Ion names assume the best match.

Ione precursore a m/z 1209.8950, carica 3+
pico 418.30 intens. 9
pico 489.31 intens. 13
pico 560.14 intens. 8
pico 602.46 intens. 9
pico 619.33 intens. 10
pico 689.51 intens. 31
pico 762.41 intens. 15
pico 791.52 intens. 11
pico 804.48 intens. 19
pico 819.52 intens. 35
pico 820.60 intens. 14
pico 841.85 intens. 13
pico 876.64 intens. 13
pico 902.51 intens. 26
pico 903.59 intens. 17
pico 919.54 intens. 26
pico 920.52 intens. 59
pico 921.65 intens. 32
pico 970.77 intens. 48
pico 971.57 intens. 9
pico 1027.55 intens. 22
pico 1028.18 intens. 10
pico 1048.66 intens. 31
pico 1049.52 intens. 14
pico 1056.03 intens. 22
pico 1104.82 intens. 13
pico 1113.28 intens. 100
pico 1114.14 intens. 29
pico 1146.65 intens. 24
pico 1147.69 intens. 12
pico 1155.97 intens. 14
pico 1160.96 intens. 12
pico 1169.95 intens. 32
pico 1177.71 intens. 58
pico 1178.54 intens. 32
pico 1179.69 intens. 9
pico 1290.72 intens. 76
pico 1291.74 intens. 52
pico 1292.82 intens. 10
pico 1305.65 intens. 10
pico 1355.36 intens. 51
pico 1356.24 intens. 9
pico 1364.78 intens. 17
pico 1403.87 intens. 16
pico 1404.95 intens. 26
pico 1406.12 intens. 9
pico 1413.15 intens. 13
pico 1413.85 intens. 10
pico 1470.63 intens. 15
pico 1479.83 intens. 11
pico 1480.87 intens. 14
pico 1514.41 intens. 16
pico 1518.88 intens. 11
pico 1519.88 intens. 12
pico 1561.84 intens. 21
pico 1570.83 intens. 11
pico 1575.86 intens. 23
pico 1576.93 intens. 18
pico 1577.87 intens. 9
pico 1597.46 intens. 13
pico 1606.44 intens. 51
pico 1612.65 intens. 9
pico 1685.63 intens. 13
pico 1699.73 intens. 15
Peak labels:
418.30 → y3 +WGR
602.46 → y5 +LA
689.51 → y6 +S
804.48 → y7 +D
919.54 → y8 +D
1048.66 → y9 +E
1177.71 → y10 +E
1290.72 → y11 +L
1518.88 → y13 +DI
1575.86 → y14 +G
619.33 → b5
819.52 → b7 +SI
920.52 → b8 +T
1146.65 → b10 +PE
1364.78 → b12 +AF
1479.83 → b13 +D
970.77 → b17(2+)
1113.28 → b20(2+) +LGD
1169.95 → b21(2+) +I
1355.36 → b24(2+) +LEE
1470.63 → b26(2+) +DD
791.52 → a7
489.31 → y4 or b4-17
902.51 → y8-17 or b8-18
1403.87 → y12 or b25-18(2+)
820.60 → b7 isotope
921.65 → b8 isotope
1049.52 → y9 isotope
1147.69 → b10 isotope
1178.54 → y10 isotope
1291.74 → y11 isotope
1519.88 → y13 isotope
1576.93 → y14 isotope
Rank 1: [Formyl]-RPHSLSITPEAFDSDEELGDILEEDDSLAWGR
Match confidence: 85%
Next best: anything else (15%)
Formula: C156H235N41O59
Theoretical neutral mass: 3626.6649 Da
Intensity explained: 67%
Bond coverage: 18 of 31
Protein's organism: Mus musculus
Neutral mass: 3626.663 Da
Stretches of unproven order: R1-L5, S6-I7, P9-E10, A11-F12, S14-E17, L28-A29, W30-R32

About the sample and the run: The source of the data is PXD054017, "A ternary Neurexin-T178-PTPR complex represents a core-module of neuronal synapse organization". The study's record names Mus musculus and Rattus norvegicus. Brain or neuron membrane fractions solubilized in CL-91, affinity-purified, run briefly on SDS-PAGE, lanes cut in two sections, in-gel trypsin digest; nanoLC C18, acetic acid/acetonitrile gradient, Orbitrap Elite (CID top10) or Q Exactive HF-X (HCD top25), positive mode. Sample details: material: brain membrane fraction; treatment: affinity purification with anti-RTN4R; method: Orbitrap Elite, CID top10. Proteins were proteolysed with trypsin. Expect fragment mass errors of up to 0.5 m/z.